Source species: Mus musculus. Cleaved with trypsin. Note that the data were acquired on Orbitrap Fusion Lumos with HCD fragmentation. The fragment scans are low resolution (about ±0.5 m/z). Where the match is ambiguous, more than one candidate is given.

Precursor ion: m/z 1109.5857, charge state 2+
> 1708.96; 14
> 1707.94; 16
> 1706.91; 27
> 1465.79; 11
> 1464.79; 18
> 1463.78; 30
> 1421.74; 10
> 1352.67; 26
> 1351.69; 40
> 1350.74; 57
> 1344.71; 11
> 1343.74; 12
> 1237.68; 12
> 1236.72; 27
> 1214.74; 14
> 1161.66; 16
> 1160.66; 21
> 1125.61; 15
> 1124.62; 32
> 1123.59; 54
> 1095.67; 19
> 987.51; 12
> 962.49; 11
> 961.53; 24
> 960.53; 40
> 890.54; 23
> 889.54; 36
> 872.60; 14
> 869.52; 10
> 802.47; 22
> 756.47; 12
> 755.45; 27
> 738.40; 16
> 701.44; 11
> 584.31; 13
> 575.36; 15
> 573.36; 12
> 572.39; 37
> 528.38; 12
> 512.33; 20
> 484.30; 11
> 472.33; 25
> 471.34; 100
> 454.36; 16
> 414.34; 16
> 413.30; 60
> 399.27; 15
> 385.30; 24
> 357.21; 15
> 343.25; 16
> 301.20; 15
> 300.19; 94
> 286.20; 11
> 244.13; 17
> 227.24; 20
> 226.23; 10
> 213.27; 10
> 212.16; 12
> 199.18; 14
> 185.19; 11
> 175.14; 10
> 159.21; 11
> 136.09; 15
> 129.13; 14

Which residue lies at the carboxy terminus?
The residue is lysine (K).

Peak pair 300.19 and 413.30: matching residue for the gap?
The observed gap, 113.11, agrees with the residue mass of leucine or isoleucine (L/I), 113.08.

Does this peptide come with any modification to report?
No, there is none to report.

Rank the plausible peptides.
ADLLVNEINLYASTETPNLK (99%)

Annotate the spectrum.
129.13 = y1-H2O; 136.09 = immonium Y; 159.21 = a2; 300.19 = b3; 357.21 = y3-NH3; 385.30 = a4; 413.30 = b4; 414.34 = b4 M+1; 454.36 = y4-NH3; 471.34 = y4; 472.33 = y4 M+1; 484.30 = a5; 512.33 = b5; 572.39 = y5; 573.36 = y5 M+1; 701.44 = y6; 738.40 = b7-NH3; 755.45 = b7; 756.47 = b7 M+1; 802.47 = y7; 889.54 = y8; 890.54 = y8 M+1; 960.53 = y9; 961.53 = y9 M+1; 1095.67 = b10; 1123.59 = y10; 1124.62 = y10 M+1; 1236.72 = y11; 1237.68 = y11 M+1; 1350.74 = y12; 1351.69 = y12 M+1; 1463.78 = y13; 1464.79 = y13 M+1; 1706.91 = y15; 1707.94 = y15 M+1

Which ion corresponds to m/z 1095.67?
The annotation at m/z 1095.67 is b10, which stands for the first 10 residues (ADLLVNEINL), charge 1+.

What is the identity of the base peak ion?
m/z 471.34 is due to y4, that is, the last 4 residues (PNLK), charge 1+.